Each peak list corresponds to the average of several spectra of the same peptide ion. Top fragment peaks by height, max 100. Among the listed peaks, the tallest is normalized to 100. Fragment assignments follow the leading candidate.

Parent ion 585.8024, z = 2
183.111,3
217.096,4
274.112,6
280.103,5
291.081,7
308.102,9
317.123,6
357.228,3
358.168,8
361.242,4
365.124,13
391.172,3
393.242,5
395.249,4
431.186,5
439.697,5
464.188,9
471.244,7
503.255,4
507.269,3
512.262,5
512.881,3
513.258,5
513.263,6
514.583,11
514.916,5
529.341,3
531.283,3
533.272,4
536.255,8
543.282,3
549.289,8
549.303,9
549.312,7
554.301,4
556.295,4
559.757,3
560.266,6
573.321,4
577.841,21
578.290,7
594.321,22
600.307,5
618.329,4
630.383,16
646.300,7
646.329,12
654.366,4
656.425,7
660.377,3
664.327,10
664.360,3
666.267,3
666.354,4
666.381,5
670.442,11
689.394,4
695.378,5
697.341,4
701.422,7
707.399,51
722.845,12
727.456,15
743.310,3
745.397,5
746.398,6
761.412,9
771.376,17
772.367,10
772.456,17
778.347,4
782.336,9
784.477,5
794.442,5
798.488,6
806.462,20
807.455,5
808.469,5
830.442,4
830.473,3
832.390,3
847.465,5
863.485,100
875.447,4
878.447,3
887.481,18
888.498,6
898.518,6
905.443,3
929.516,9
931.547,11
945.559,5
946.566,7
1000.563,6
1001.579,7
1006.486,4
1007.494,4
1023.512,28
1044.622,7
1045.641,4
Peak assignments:
| m/z | ion |
|---|---|
| 393.242 | y3 |
| 594.321 | y5 |
| 707.399 | y6 |
| 806.462 | y7 |
| 863.485 | y8 |
| 1023.512 | y9 |
| 512.262 | y9^2 |
| 308.102 | b2 |
| 365.124 | b3 |
| 464.188 | b4 |
| 778.347 | b7 |
| 689.394 | y6-18 |
| 503.255 | y9-18^2 |
| 280.103 | a2 |
| 317.123 | internal-C(cam)GV |
| 807.455 | y7 iso1 |
Ranked matches:
  FC(cam)GVLNSFVK, very high
Modified residues: carbamidomethylation on C2
Chemical formula: C54H83N13O14S
Backbone bonds with an ion: 6 of 9

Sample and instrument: The sample derives from Zea mays. Fragmentation = CID.